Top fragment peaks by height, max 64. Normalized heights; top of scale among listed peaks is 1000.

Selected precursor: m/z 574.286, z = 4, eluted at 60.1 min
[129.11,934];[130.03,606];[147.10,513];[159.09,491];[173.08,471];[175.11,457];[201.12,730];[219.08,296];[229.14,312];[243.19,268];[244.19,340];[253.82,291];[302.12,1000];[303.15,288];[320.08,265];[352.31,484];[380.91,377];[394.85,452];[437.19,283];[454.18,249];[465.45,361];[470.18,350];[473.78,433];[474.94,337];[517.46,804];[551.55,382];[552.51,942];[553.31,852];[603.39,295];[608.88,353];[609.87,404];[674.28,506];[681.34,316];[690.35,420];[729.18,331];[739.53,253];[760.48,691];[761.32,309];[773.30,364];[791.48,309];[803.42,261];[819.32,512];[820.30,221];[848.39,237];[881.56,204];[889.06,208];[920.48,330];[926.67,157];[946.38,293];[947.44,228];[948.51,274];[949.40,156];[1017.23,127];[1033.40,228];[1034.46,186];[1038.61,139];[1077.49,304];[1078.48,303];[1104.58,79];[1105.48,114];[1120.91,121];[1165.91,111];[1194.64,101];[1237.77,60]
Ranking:
1. YRLLGSEEELASWGHEYVR | secure, 99%
Monoisotopic mass: 2293.1127 Da
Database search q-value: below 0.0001
Measured neutral mass: 2293.115 Da
Peak identities: 175.11 [y1] | 437.19 [y3] | 219.08 [y3^2] | 352.31 [y5^2] | 760.48 [y6] | 380.91 [y6^2] | 946.38 [y7] | 473.78 [y7^2] | 1033.40 [y8] | 517.46 [y8^2] | 1104.58 [y9] | 552.51 [y9^2] | 320.08 [b2] | 603.39 [b5] | 690.35 [b6] | 819.32 [b7] | 948.51 [b8] | 1077.49 [b9] | 302.12 [b5^2 or b2-18] | 674.28 [y11^2 or b17^3] | 159.09 [imm. W] | 761.32 [y6 iso1] | 820.30 [b7 iso1] | 947.44 [y7 iso1] | 949.40 [b8 iso1] | 1034.46 [y8 iso1]

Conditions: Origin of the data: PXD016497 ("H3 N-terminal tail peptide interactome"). This sample is of Xenopus laevis origin. The sample: material: egg extract; extract: biotinylated H3.3 N-terminal tail peptide pull-down, streptavidin beads. The digestion used trypsin. Mass spectrometer: Orbitrap Fusion. Fragmentation method: HCD. Fragments were measured at unit resolution, so match them within 0.5 m/z.